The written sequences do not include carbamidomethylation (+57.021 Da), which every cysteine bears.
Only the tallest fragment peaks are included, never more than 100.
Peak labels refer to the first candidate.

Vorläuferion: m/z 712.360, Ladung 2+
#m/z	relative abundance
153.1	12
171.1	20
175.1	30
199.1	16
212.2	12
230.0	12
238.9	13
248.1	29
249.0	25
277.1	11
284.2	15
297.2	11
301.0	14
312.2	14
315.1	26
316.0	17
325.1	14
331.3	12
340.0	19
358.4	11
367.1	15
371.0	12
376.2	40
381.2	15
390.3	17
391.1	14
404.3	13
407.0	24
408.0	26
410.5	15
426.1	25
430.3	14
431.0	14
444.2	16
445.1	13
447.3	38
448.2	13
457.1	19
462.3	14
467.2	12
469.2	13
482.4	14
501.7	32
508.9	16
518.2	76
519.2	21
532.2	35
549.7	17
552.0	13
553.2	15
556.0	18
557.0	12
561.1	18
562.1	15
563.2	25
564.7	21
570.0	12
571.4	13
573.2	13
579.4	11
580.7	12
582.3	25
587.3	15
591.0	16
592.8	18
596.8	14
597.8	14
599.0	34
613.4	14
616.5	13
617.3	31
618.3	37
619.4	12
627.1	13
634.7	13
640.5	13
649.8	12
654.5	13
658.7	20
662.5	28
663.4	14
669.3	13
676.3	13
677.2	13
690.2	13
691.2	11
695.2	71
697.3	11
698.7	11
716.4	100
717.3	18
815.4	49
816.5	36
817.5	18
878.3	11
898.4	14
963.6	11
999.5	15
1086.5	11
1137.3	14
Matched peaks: y2+ +TK = 248.1; y3+ +Q = 376.2; y4+ +A = 447.3; y5+ +A = 518.2; y6+ +V = 617.3; y7+ +V = 716.4; y8+ +V = 815.4; y10++ +TM[Oxidation] = 532.2; b5+ = 462.3; b2-H2O+ = 199.1; b5-H2O+ = 444.2; b7-H2O+ = 690.2; y4+ isotope = 448.2; y5+ isotope = 519.2; y7+ isotope = 717.3
What it could be:
* ESGSTM[Oxidation]VVVAAQTK, 99%
Chemical formula: C58H102N16O23S; Theoretical neutral mass: 1422.7024 Da; Matched intensity: 26%; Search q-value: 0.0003; Protein match: Triose-phosphate isomerase (LOC101253902, A0A3Q7GRE0); Species: Solanum lycopersicum; Neutral mass: 1422.705 Da; Order not fixed by the main ion series: E1-S4, T13-K14

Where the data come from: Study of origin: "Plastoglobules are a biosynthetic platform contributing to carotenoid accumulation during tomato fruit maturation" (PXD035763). The sample is from Solanum lycopersicum. enzyme=trypsin. Source instrument: Orbitrap Exploris 480. Fragment masses are of low resolution, good to about 0.5 m/z.